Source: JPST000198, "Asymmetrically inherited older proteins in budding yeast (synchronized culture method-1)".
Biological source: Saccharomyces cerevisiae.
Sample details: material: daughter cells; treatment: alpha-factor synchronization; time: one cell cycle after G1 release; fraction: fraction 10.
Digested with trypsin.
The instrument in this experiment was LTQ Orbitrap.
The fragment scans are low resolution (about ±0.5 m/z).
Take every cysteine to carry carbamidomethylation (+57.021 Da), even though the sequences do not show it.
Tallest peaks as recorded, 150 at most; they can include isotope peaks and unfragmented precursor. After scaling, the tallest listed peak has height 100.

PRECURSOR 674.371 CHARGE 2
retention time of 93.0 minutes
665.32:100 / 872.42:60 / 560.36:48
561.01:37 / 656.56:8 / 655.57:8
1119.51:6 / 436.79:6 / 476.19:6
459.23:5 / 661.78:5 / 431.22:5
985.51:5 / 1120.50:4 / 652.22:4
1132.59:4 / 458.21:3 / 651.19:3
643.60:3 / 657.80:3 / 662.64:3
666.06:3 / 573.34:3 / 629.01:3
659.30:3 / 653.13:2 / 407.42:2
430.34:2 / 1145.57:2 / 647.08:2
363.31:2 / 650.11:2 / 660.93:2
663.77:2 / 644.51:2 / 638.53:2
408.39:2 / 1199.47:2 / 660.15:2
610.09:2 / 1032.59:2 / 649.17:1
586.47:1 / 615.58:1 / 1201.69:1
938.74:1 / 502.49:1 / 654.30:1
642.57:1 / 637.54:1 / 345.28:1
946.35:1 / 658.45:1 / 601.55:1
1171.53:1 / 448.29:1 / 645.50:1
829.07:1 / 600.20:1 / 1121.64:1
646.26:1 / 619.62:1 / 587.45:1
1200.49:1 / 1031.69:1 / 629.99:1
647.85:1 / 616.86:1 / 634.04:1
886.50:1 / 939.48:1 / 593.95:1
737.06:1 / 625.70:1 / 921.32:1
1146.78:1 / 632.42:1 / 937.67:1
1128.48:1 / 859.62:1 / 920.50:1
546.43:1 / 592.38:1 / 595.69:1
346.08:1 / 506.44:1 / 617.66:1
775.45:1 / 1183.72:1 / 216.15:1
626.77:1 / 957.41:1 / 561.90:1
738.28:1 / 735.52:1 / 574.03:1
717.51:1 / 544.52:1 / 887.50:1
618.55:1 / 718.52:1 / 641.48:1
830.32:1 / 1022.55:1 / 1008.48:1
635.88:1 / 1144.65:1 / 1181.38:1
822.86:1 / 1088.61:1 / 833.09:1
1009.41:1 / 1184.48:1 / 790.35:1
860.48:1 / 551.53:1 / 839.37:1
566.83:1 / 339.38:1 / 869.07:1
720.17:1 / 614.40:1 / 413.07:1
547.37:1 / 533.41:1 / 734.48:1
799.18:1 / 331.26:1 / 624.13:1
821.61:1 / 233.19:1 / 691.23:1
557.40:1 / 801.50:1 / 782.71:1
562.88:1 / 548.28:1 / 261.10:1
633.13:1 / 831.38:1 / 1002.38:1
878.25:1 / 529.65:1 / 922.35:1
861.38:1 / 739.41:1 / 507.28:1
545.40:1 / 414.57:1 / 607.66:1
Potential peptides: {"QSFIPCIELIK": "99%"}
PTMs: only the fixed ones | Formula: C62H102N14O17S | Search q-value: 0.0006 | Protein's organism: Saccharomyces cerevisiae | Neutral mass: 1346.727 Da | Stretches of unproven order: Q1-S2, C6-K11
Fragment assignments:
- 436.79: y7^2+
- 458.21: b4-18
- 459.23: b4-17
- 476.19: b4
- 573.34: b5
- 665.32: precursor-18^2+
- 872.42: y7
- 985.51: y8
- 1132.59: y9